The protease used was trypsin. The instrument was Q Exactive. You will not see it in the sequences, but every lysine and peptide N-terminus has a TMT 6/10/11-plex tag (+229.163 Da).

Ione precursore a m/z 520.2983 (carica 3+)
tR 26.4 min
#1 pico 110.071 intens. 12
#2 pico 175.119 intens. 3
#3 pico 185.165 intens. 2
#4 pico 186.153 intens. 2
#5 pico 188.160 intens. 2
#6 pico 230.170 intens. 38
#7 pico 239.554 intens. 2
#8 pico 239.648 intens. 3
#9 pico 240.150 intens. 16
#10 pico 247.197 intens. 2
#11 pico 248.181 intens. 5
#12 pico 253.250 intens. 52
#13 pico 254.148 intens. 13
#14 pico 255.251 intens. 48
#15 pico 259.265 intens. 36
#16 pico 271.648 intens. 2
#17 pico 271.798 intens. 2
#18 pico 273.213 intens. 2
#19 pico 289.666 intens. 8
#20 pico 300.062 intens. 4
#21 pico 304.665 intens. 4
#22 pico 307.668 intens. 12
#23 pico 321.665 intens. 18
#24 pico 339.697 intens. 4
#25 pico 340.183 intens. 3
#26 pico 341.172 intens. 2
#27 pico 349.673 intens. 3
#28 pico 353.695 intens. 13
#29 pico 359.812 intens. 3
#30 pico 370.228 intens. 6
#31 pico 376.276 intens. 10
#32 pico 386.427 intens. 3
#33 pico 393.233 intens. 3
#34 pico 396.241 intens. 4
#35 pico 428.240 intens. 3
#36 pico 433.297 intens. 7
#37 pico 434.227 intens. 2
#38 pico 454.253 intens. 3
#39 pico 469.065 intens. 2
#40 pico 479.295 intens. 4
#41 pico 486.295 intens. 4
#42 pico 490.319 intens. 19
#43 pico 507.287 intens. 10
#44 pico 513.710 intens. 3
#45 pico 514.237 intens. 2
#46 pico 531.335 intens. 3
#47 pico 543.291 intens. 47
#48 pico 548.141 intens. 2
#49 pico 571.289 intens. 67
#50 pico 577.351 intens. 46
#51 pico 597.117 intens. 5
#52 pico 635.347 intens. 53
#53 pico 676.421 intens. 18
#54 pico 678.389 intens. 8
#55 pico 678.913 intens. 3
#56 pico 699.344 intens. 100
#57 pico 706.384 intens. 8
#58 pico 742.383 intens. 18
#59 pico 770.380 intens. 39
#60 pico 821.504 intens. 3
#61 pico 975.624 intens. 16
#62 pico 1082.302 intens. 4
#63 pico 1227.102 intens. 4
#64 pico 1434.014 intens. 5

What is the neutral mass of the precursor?
(m/z − 1.00728) × 3 = 1557.873 Da.

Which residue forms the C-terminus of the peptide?
Lysine, symbol K.

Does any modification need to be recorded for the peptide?
Yes, modified as follows: oxidation on M1.

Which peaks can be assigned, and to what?
699.34 b5
571.29 b3
635.35 b5-CH4SO
543.29 a3
577.35 y4
770.38 b6
230.17 whole tag
490.32 y3
321.67 b4^2
676.42 y5
742.38 a6
110.07 imm(H)
507.29 b3-CH4SO
376.28 y1
706.38 b6-CH4SO
433.30 y2
370.23 b2-CH4SO
434.23 b2
341.17 b5-H2O^2

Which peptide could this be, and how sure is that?
1. M(+15.99)GHAGAIVSGGK (near certain, 99%)

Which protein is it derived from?
Succinate--CoA ligase [ADP-forming] subunit alpha, mitochondrial (KIW84_013383, A0A9D5BK66, Pisum sativum), residues 276 to 287.

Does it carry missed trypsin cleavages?
None present.